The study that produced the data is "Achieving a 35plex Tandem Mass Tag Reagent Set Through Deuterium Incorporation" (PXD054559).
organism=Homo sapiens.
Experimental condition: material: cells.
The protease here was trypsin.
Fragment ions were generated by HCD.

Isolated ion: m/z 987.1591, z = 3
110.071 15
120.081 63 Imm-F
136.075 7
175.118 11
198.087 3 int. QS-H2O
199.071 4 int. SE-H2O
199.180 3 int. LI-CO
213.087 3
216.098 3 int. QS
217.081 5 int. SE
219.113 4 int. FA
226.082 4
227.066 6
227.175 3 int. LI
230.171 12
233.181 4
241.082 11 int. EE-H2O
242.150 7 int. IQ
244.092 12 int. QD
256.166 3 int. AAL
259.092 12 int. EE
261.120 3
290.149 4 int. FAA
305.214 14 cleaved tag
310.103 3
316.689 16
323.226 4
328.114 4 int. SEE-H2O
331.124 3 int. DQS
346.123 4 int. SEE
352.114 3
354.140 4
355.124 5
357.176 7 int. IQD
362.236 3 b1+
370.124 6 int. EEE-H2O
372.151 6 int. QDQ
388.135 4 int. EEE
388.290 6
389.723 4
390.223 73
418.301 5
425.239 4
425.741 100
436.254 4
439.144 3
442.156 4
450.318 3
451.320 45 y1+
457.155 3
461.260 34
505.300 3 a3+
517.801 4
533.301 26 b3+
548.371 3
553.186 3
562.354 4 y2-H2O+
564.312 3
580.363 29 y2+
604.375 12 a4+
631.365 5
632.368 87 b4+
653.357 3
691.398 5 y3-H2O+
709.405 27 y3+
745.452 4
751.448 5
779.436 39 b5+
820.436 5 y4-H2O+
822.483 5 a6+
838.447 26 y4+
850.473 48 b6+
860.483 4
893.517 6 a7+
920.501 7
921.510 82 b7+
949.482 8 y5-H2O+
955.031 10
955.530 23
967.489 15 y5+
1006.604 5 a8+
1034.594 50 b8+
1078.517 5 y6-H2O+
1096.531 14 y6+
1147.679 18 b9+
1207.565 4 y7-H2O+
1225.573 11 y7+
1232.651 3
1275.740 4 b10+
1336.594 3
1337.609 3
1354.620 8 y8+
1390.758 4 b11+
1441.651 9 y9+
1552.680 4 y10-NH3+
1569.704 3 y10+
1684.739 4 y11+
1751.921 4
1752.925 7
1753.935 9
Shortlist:
1. (+304.21)-GGNVFAALIQDQSEEEEEEEK(+304.21) - almost certain, 99%
Explained intensity: 64%
Bond coverage: 19 of 20
Measured neutral mass: 2958.455 Da